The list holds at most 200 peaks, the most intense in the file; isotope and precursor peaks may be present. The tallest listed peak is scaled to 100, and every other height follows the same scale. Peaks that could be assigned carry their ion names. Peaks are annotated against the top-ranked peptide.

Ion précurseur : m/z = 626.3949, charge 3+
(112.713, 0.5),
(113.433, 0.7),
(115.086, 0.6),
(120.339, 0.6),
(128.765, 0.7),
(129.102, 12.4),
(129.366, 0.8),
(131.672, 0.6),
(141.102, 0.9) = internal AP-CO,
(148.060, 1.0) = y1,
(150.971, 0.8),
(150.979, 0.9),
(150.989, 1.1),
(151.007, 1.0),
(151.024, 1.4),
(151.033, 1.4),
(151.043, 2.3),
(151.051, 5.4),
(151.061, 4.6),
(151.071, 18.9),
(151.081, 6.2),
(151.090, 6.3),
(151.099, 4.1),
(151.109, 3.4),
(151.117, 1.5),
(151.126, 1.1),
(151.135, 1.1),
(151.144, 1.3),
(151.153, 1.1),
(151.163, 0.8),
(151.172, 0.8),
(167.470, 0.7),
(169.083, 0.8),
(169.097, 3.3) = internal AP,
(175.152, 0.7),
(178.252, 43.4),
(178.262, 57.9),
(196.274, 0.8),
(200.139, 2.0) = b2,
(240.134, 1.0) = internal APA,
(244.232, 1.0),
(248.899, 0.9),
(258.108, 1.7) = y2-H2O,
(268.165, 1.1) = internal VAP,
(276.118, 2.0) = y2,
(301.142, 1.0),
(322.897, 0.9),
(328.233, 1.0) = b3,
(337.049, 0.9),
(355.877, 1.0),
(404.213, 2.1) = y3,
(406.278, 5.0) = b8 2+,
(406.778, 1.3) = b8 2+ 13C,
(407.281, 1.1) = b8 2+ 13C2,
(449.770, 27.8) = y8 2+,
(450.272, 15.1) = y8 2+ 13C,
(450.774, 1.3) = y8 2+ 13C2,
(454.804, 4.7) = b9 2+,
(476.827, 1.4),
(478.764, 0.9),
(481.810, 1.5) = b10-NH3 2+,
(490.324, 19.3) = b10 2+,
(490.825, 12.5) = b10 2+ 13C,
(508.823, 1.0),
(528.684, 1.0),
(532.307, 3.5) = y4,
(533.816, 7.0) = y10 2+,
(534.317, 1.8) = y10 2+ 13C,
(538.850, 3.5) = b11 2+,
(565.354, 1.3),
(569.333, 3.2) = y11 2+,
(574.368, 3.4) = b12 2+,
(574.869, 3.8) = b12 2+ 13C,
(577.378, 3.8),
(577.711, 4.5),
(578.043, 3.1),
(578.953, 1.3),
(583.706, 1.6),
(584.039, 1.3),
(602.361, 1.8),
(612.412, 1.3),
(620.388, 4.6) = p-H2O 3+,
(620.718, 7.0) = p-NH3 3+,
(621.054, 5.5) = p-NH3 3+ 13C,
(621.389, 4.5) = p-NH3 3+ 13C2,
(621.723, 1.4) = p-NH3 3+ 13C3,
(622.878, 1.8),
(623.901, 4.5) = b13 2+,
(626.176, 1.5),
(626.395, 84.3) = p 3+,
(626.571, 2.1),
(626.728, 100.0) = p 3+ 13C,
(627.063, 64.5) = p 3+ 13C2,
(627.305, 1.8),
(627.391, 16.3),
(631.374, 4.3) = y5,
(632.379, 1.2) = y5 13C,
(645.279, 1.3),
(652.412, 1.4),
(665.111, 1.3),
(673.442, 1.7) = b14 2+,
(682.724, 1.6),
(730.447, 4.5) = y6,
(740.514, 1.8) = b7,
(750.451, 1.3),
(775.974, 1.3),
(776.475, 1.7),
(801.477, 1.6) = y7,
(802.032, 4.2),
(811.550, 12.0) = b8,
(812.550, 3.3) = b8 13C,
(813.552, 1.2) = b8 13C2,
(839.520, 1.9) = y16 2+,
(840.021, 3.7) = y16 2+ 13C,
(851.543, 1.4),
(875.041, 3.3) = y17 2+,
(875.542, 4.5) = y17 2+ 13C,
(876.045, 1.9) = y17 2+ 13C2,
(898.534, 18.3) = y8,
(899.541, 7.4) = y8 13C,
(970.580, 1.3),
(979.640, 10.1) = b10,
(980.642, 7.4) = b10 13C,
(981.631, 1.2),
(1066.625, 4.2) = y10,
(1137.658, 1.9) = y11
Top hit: KAKGKKVAPAPAVVKKQE (firm, 99%)
Modified residues: none
Molecular formula: C85H153N25O22
Backbone bonds with an ion: 14 of 17
From protein: Large ribosomal subunit protein eL8 (RPL7A, P62424)
Protein positions: 6-23
Neutral mass: 1876.163 Da
Order taken from the database: G4-V7

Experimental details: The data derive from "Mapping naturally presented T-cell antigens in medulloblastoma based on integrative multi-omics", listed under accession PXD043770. The biological material was derived from Homo sapiens. Recorded for this sample: material: brain tumor tissue; clinical group: medulloblastoma; extract: HLA class II immunoprecipitation (Tü39 and L243). These peptides were analyzed without prior protease digestion. Instrument = Orbitrap Fusion Lumos; fragmentation = HCD.